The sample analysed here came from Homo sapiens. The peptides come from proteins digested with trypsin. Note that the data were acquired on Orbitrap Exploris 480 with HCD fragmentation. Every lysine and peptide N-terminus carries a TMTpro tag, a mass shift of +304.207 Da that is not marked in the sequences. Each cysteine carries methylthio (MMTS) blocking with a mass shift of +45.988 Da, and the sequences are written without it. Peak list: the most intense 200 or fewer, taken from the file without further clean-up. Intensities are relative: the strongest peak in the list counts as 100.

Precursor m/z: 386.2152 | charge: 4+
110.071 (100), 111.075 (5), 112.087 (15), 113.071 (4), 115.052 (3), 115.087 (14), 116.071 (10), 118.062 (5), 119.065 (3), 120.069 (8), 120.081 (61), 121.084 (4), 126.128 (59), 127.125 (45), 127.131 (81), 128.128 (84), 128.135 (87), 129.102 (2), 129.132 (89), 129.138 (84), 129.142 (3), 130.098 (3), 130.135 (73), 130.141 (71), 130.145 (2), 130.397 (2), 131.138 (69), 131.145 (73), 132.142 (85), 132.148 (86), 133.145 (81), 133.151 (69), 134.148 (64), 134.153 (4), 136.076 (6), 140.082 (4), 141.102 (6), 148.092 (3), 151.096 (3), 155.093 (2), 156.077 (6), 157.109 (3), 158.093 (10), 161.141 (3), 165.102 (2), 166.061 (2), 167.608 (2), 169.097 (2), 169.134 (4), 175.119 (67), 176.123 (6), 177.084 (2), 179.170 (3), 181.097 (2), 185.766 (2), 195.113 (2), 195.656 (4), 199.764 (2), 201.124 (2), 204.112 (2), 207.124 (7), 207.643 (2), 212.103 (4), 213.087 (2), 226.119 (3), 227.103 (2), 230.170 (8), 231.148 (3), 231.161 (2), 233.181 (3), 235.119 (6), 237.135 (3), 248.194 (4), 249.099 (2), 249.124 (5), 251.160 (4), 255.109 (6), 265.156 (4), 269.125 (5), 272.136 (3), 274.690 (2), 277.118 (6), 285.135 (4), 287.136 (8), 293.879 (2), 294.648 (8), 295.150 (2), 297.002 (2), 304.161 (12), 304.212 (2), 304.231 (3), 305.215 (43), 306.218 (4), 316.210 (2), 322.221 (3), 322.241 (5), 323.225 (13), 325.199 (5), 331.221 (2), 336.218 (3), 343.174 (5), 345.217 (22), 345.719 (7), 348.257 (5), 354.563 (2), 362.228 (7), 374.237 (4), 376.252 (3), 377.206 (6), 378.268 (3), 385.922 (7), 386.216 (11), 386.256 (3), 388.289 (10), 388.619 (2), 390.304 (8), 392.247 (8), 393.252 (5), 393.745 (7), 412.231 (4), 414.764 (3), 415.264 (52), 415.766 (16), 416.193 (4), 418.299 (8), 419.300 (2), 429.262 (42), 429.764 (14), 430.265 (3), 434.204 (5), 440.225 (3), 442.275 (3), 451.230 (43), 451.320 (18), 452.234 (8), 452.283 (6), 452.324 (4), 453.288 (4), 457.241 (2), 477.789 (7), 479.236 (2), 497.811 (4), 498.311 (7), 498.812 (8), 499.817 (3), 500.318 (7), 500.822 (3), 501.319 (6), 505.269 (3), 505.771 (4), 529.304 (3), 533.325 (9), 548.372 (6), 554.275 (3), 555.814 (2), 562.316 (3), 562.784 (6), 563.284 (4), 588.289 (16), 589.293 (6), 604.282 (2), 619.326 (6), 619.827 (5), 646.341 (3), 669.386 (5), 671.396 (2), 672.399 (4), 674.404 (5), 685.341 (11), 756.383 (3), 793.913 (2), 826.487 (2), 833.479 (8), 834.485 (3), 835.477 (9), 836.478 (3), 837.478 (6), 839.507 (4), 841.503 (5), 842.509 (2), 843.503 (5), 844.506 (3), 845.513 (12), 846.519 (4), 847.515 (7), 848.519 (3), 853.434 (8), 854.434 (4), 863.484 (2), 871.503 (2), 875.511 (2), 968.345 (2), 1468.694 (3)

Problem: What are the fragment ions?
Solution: [(110.071, "imm. H"), (111.075, "imm. H isotope"), (112.087, "imm. R-NH3"), (120.081, "imm. F"), (121.084, "imm. F isotope"), (126.128, "reporter ion"), (127.125, "reporter ion"), (127.131, "reporter ion"), (128.128, "reporter ion"), (128.135, "reporter ion"), (129.132, "reporter ion"), (129.138, "reporter ion"), (129.142, "reporter ion"), (130.135, "reporter ion"), (130.141, "reporter ion"), (130.145, "reporter ion"), (131.138, "reporter ion"), (131.145, "reporter ion"), (132.142, "reporter ion"), (132.148, "reporter ion"), (133.145, "reporter ion"), (133.151, "reporter ion"), (134.148, "reporter ion"), (134.153, "reporter ion"), (141.102, "PA-CO internal"), (157.109, "y1-H2O"), (158.093, "y1-NH3"), (169.097, "PA internal"), (175.119, "y1"), (176.123, "y1 isotope"), (207.124, "PH-CO internal"), (226.119, "y3²⁺"), (235.119, "PH internal"), (249.124, "FE-CO internal"), (272.136, "DR internal"), (277.118, "FE internal"), (285.135, "HF internal"), (287.136, "y2-NH3"), (294.648, "y4²⁺"), (295.150, "y4²⁺ isotope"), (304.161, "y2"), (305.215, "whole tag"), (306.218, "whole tag isotope"), (325.199, "RPA internal"), (343.174, "y5²⁺"), (345.217, "b3²⁺"), (345.719, "b3²⁺ isotope"), (386.216, "precursor⁴⁺"), (390.304, "a1"), (393.745, "b4²⁺"), (418.299, "b1"), (419.300, "b1 isotope"), (429.262, "b5²⁺"), (429.764, "b5²⁺ isotope"), (430.265, "b5²⁺ 2nd isotope"), (434.204, "y3-NH3"), (440.225, "DRPA internal"), (451.230, "y3"), (452.234, "y3 isotope"), (477.789, "b6²⁺"), (505.269, "y8²⁺"), (505.771, "y8²⁺ isotope"), (533.325, "b2"), (554.275, "y9-NH3²⁺"), (562.784, "y9²⁺"), (563.284, "y9²⁺ isotope"), (588.289, "y4"), (589.293, "y4 isotope"), (672.399, "b3-NH3"), (685.341, "y5"), (756.383, "y6"), (839.507, "b5-H2O"), (853.434, "y7"), (854.434, "y7 isotope")]

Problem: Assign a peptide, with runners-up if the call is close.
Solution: IDRPAPHFER
Certainty: 99%
Other possibilities: n/a

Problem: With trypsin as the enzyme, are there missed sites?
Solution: None were missed.